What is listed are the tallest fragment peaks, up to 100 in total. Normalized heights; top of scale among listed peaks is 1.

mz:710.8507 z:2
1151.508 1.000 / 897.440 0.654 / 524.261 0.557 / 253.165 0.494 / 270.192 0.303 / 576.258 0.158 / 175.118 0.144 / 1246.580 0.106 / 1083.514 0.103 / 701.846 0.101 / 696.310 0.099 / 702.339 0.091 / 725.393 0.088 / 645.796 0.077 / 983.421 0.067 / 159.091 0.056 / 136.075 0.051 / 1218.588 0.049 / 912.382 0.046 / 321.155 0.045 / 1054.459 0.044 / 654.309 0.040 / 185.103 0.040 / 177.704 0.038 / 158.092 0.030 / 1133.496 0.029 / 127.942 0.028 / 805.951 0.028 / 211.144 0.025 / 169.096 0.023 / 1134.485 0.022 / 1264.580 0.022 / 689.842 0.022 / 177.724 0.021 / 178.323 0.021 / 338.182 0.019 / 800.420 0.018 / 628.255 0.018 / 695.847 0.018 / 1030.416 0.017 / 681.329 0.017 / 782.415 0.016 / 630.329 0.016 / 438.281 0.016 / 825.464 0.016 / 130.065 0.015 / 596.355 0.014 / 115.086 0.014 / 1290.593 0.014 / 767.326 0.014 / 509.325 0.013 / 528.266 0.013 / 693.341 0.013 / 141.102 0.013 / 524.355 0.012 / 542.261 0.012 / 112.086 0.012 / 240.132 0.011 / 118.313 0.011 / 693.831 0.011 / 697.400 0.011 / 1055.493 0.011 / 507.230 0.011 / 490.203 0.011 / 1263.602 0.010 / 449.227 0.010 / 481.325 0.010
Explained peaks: y1 +R at 175.12, y2 +Y at 338.18, y3 +W at 524.26, y5 +GD at 696.31, y7 +SE at 912.38, y8 +A at 983.42, y9 +A at 1054.46, y10 +P at 1151.51, y10^2 at 576.26, y11^2 +R at 654.31, b2 +IR at 270.19, b4 +PA at 438.28, b6 +AS at 596.36, b7 +E at 725.39, b8 +G at 782.42, b9 +D at 897.44, b9^2 at 449.23, b10 +W at 1083.51, b10^2 at 542.26, b11 +Y at 1246.58, y1-NH3 at 158.09, y2-NH3 at 321.16, y3-NH3 at 507.23, y10-H2O at 1133.50, y10-NH3 at 1134.49, y11-NH3 at 1290.59, y11-NH3^2 at 645.80, b2-NH3 at 253.17, a7 at 697.40, a11 at 1218.59, precursor-H2O^2 at 701.85, precursor-NH3^2 at 702.34, PA-CO internal at 141.10, PA internal at 169.10, PAA internal at 240.13, immonium R-NH3 at 112.09, immonium Y at 136.08, immonium W at 159.09
Match: IRPAASEGDWYR
Confidence: 99%
Calculated mass: 1419.6895 Da
Intensity explained: 90%
Observed mass: 1419.687 Da
Stretches of unproven order: none

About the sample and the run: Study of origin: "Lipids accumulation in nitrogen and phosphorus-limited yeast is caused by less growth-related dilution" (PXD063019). Species listed for the study: Yarrowia lipolytica and Rhodotorula toruloides. Conditions of this sample: strain: IFO0880; material: cells; method: label-free data-dependent acquisition, Orbitrap Fusion Lumos. Proteolytic enzyme: trypsin. Fragmentation used: HCD.